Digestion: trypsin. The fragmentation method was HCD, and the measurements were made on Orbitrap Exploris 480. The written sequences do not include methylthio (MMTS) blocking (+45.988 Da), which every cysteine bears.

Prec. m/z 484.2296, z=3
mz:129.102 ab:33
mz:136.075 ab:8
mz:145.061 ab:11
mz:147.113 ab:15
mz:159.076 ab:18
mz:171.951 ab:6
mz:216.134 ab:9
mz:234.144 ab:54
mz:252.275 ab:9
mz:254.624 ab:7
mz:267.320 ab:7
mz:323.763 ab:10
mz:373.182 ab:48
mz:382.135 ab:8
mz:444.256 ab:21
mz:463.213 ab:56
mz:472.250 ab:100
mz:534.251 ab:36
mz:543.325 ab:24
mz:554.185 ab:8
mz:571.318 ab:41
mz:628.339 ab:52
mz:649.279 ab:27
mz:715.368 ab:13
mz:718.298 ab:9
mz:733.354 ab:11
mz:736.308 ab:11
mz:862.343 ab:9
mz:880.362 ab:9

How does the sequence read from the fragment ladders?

Precursor m/z 484.2296, charge 3+, neutral mass 1449.667 Da.

Reading from the C-terminal end, the y series starts at water plus a proton (19.018):
y1 147.113: +128.095 = K
y2 234.144: +87.031 = S
y? 463.213: +229.069 = possibly D + N (order not shown)
y? 534.251: +71.038 = A
y? 649.279: +115.028 = maybe D
y? 736.308: +87.029 = S
y? 880.362: +144.054 = possibly G + S (order not shown)
What remains between the final y ion and the whole peptide (MH+)? 570.31 = an open gap

b ladder (N-terminus first), start = proton (1.007):
b? 373.182: +372.175 = maybe W + W
b? 472.250: +99.068 = V
b? 571.318: +99.068 = V
b? 628.339: +57.021 = G
b? 715.368: +87.029 = S

Combined: <gap 372.175>VVGSS<gap 115.028>A<gap 229.069>SK. These steps give only the mass of each gap.

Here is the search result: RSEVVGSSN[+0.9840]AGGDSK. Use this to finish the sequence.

- RSE: calculated 372.176, observed 372.175
- N[+0.9840]: calculated 115.027, observed 115.028
- GGD: calculated 229.070, observed 229.069
The peptide's calculated mass is 1449.670 Da.

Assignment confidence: firm
Labelled peaks: y1 +K 147.113, y2 +S 234.144, y5 +GGD 463.213, y6 +A 534.251, y7 +N[+0.9840] 649.279, y8 +S 736.308, y10 +GS 880.362, b3 +RSE 373.182, b4 +V 472.250, b5 +V 571.318, b6 +G 628.339, b7 +S 715.368, y1-H2O 129.102, y2-H2O 216.134, y8-H2O 718.298, y10-H2O 862.343, a4 444.256, a5 543.325, int. GS 145.061